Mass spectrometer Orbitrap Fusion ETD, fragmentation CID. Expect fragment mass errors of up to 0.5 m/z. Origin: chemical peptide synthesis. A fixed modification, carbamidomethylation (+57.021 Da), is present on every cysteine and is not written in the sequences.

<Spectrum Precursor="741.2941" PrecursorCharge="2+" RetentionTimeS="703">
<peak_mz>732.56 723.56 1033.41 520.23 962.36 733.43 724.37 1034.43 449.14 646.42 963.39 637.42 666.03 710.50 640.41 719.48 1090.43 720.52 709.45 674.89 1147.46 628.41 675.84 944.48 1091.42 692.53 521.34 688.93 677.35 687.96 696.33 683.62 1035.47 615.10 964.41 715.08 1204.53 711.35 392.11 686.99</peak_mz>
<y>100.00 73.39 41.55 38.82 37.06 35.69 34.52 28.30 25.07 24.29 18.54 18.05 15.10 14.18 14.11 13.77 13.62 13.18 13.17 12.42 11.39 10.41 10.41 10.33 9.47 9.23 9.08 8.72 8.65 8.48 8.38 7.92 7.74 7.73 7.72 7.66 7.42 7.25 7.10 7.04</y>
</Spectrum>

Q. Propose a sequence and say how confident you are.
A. {"DSSTM(+15.99)SHTVAGGGSGD": "near certain"}

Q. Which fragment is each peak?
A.
392.11,y5
449.14,y6
520.23,y7
521.34,y7 iso1
640.41,y14++
646.42,b14++
674.89,b15++ or y15-H2O++
732.56,precursor-H2O++
944.48,y11
962.36,b9
963.39,b9 iso1
1033.41,b10
1034.43,b10 iso1
1090.43,b11
1091.42,y12
1147.46,b12
1204.53,b13

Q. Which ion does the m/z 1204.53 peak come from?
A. That peak, m/z 1204.53, is b13: the first 13 residues (DSSTMSHTVAGGG), charge 1+.

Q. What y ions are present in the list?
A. y5, y6, y7, y11, y12 and y14.